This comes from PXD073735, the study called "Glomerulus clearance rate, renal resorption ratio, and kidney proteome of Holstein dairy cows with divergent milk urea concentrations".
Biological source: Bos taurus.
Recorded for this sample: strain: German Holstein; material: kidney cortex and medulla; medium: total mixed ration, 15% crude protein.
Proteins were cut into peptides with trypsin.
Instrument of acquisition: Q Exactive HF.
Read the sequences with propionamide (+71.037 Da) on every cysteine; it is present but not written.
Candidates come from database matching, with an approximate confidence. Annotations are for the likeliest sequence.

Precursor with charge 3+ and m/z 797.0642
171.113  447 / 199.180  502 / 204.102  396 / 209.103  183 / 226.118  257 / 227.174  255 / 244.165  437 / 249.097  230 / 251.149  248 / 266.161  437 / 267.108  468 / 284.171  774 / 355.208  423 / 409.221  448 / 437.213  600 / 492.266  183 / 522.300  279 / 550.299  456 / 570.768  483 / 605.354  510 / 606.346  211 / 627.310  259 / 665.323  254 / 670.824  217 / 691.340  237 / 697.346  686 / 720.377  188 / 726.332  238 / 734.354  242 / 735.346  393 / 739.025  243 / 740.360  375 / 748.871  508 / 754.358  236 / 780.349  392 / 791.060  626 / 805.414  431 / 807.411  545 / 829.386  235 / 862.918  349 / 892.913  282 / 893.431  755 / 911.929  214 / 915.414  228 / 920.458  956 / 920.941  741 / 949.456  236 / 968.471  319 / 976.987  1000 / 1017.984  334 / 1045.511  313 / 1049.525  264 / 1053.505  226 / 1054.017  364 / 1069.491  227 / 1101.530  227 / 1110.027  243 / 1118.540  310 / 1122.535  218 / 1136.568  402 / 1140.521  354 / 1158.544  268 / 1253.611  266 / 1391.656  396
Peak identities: no assignments
First choice: no reliable match
Measured neutral mass: 2388.171 Da